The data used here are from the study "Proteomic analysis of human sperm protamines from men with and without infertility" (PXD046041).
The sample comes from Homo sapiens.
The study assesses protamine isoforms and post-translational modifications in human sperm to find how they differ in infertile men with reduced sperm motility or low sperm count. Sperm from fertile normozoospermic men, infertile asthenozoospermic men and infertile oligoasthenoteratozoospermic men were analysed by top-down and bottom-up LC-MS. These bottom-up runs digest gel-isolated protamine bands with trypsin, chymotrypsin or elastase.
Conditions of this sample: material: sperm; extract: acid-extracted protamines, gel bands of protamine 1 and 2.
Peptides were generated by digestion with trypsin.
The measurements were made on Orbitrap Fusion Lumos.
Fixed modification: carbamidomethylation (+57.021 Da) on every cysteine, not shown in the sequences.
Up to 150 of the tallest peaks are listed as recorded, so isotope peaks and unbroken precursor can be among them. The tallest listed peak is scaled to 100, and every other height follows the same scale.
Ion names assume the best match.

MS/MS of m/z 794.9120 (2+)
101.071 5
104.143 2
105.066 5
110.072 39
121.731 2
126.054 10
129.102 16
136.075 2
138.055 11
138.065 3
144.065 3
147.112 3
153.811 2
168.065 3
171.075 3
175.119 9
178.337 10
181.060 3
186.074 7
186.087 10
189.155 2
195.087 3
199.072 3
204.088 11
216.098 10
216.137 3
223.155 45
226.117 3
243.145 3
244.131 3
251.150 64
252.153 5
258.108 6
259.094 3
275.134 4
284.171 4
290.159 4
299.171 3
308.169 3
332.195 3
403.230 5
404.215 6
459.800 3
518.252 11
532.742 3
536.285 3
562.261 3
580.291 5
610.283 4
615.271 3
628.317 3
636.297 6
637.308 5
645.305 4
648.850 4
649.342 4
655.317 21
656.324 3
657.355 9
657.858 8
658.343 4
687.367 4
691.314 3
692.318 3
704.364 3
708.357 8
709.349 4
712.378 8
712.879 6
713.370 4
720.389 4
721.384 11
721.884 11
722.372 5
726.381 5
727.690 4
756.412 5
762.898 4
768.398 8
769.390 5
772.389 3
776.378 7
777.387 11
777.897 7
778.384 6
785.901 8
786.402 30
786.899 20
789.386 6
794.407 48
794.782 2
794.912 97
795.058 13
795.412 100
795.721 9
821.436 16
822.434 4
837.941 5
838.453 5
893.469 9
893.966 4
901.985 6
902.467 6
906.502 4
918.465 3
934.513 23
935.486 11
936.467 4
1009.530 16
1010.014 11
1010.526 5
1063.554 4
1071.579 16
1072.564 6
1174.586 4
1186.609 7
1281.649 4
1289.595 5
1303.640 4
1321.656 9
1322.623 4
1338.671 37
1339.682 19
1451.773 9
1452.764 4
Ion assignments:
101.071 Q immonium
110.072 H immonium
216.098 internal-SQ
223.155 a2
243.145 internal-NK
251.150 b2
252.153 b2 isotope
258.108 y2-H2O
259.094 y2-NH3
290.159 b3-H2O
308.169 b3
404.215 y3
518.252 y4
536.285 b10++
562.261 b6-H2O
580.291 b6
648.850 b12-NH3++
655.317 y5
656.324 y5 isotope
657.355 b12++
657.858 b12++ isotope
691.314 b7-NH3
712.378 b13-H2O++
712.879 b13-H2O++ isotope
721.384 b13++
721.884 b13++ isotope
726.381 y13++
768.398 y6
785.901 p-H2O++
786.402 p-NH3++
786.899 p-NH3++ isotope
794.912 p++
795.412 p++ isotope
821.436 b8
822.434 b8 isotope
934.513 b9
1009.530 y8
1010.526 y8 isotope
1071.579 b10
1281.649 y11
1321.656 y12-NH3
1338.671 y12
1339.682 y12 isotope
1451.773 y13
1452.764 y13 isotope
Sequence: HLGGSQQLLHNKQE
Estimated confidence: confident
Modifications: none
Chemical formula: C67H109N23O22
Explained intensity: 62%
Bonds covered: 10 of 13